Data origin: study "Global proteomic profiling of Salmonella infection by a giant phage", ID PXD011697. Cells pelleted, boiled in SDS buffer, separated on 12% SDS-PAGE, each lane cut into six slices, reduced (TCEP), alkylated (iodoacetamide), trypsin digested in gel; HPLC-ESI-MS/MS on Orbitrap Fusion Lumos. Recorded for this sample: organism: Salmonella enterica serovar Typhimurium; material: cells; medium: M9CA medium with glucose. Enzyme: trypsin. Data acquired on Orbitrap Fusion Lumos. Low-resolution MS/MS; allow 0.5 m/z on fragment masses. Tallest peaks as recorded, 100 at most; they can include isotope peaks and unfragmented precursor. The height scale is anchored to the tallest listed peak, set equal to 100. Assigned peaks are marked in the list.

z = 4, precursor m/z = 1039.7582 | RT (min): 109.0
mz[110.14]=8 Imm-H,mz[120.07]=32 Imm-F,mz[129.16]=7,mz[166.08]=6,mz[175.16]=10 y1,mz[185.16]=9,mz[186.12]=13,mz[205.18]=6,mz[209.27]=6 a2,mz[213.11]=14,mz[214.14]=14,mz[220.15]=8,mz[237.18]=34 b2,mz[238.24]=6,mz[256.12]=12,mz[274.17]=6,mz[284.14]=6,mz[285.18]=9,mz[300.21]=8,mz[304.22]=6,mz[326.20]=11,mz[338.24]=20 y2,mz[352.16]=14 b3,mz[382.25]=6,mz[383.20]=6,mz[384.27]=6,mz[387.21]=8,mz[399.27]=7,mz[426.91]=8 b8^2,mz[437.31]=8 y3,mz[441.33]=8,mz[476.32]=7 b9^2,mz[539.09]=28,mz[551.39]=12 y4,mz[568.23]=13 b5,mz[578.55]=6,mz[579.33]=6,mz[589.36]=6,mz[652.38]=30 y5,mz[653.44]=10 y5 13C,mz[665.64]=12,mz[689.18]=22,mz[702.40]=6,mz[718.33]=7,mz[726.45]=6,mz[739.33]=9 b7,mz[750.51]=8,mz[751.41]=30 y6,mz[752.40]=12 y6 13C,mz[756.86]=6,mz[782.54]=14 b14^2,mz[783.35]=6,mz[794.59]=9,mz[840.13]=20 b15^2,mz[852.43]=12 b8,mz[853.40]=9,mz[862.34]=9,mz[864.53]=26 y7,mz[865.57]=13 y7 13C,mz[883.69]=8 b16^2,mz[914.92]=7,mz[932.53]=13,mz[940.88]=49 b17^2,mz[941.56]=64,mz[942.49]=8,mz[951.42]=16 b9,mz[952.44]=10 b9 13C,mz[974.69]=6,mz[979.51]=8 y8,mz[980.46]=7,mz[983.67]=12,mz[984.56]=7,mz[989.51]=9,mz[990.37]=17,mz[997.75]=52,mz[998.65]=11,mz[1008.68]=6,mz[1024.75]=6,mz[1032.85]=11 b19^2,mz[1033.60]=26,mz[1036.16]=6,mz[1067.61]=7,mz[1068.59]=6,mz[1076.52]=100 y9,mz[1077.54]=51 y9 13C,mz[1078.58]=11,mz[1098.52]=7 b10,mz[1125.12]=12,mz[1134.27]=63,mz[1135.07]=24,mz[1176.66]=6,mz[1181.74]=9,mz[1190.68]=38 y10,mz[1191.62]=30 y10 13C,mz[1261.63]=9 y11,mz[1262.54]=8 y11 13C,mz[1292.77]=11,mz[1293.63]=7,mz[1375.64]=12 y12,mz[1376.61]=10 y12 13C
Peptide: VHDTDGNLVFTHNLDSNIASDLFGVVNANPDIVTNVYR, strong
PTMs: none
Formula: C182H279N51O61
Intensity explained: 49%
Backbone bonds with an ion: 24 of 37
Neutral mass: 4155.004 Da